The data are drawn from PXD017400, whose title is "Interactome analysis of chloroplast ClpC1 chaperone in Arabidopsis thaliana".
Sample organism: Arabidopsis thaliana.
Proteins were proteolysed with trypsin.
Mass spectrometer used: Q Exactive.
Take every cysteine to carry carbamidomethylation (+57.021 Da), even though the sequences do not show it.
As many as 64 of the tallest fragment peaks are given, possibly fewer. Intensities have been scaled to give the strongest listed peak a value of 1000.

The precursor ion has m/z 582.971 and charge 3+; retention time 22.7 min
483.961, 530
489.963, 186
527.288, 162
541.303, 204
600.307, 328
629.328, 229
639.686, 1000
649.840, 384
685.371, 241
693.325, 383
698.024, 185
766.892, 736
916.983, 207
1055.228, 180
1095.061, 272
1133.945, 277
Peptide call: TIYAVSEGGVKDHVGSK (0.90)
Elemental formula: C76H123N21O26 | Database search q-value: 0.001
Fragment ions: [(527.288, "y5"), (600.307, "y12^2"), (649.840, "y13^2"), (685.371, "y14^2"), (766.892, "y15^2")]